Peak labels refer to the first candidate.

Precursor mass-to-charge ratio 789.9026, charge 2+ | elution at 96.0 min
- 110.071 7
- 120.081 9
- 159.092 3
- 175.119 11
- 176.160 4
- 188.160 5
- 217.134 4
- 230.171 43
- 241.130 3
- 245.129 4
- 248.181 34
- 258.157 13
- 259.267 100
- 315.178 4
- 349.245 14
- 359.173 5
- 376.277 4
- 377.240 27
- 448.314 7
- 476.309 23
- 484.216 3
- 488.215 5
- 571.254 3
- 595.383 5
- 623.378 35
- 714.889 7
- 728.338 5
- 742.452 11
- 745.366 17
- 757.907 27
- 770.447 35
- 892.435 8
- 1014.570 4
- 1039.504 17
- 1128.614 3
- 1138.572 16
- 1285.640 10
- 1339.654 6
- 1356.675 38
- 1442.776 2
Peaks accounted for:
mz,ion
230.171,whole tag
623.378,b3+
770.447,b4+
757.907,p-CH4SO++
377.240,b1+
476.309,b2+
745.366,y6-CH4SO+
1039.504,y8-CH4SO+
1138.572,y9-CH4SO+
349.245,a1+
258.157,y2-CH4SO+
175.119,y1+
742.452,a4+
120.081,imm. F
892.435,y7-CH4SO+
448.314,a2+
595.383,a3+
488.215,PFNE internal
359.173,PFN internal
1014.570,b6+
1128.614,b7+
ID: (tmt)-FVFFPFNEM(ox)R
Reliability: almost certain, 99%
Modified residues: a TMT 6/10/11-plex tag on the N-terminus and oxidation on M9
Formula: C74[13C]4H108N15[15N]O17S
Cleavages seen: 7 of 9
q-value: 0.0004
Protein's organism: Bacillus subtilis
Precursor neutral mass: 1577.791 Da
Order not fixed by the main ion series: P5-F6, E8-M9

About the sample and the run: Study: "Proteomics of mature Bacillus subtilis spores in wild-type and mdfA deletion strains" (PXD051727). Organism(s): Bacillus subtilis PY79. Experimental condition: strain: PY79; material: mature spores; extract: high pH reversed-phase peptide fraction; fraction: 8. The protease used was trypsin. The mass spectrometer used for acquisition was Orbitrap Fusion.